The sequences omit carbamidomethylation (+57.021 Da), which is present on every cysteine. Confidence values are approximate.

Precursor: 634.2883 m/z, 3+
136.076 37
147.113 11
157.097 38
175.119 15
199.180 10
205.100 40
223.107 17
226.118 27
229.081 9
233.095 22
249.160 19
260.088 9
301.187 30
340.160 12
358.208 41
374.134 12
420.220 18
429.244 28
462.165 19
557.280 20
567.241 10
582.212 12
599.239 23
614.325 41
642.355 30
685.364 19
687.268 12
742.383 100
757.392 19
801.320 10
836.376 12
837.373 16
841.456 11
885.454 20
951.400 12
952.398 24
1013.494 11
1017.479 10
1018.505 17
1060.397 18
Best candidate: TMGGDPQNSGDVGAGQAGPGK, secure
Modified residues: none
Formula: C75H121N25O31S
Error: +2.6 ppm
Intensity explained: 59%
Cleavages seen: 12 of 20
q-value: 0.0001
Source protein: Capping protein inhibiting regulator of actin like (Cracdl, E9Q3M9)
Taxon: Mus musculus
Ion assignments:
147.113	y1
157.097	internal VG
205.100	a2
226.118	internal PQ
233.095	b2
260.088	internal SGD
301.187	y3
340.160	internal PQN
358.208	y4
429.244	y5
462.165	b5
599.239	internal PQNSGD
614.325	y7
685.364	y8
742.383	y9
801.320	b8
841.456	y10
1013.494	y12
1060.397	b11

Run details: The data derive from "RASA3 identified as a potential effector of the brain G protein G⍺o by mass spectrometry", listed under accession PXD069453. Source organism: Mus musculus. Experimental condition: material: whole brain lysate immunoprecipitate; treatment: control IgG IP; extract: gel plug in-gel tryptic digest. Digest: trypsin. Spectra from Q Exactive Plus.